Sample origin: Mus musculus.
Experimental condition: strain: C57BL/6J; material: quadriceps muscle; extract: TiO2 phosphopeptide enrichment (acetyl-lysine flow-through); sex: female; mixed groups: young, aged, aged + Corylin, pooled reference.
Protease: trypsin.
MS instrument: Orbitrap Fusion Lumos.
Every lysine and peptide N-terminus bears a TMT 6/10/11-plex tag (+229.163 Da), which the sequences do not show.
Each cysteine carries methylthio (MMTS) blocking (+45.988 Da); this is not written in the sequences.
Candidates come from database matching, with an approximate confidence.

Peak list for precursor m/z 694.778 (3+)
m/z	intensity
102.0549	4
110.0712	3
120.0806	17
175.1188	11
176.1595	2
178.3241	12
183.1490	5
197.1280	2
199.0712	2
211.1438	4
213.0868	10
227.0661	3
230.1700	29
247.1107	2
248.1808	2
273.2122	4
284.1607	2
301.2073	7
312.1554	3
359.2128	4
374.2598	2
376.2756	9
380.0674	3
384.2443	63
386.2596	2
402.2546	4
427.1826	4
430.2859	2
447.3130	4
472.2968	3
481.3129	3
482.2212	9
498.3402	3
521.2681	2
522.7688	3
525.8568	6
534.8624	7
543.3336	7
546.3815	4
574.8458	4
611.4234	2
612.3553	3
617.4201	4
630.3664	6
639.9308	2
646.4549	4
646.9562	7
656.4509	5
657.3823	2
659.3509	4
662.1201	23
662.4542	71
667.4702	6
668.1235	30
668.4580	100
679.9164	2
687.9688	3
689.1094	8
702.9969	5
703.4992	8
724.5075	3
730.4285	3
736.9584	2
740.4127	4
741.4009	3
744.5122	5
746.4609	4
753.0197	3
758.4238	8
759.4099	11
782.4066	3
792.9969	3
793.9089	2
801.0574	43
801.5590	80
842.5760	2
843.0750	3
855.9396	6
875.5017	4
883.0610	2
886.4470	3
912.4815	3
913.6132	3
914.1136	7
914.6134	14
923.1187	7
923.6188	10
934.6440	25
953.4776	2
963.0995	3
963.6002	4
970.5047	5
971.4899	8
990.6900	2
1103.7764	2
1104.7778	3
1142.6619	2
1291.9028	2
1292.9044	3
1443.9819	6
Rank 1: AT[Phospho]PVIKPIILPLLR
Confidence in the match: 0.99
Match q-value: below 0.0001
Protein: Cardiac-enriched FHL2-interacting protein (CEFIP, D3Z1D3)
Location: 860-873
Protein's organism: Mus musculus
Peaks accounted for:
y1	175.1188
y4	498.3402
y5	611.4234
y6	724.5075
y8	934.6440
y9	1291.9028
y9^2+	646.4549
y10^2+	702.9969
y12^2+	801.0574
b1	301.2073
b2	482.2212
b6^2+	574.8458
b8^2+	679.9164
b10^2+	792.9969
y4-NH3	481.3129
y13-H3PO4^2+	842.5760
b2-H3PO4	384.2443
b6-H3PO4^2+	525.8568
a1	273.2122
p-H3PO4^3+	662.1201
p-NH3^3+	689.1094
int(PVIK)	667.4702
whole tag	230.1700
y12^2+ M+1	801.5590
y13-H3PO4^2+ M+1	843.0750
y9 M+1	1292.9044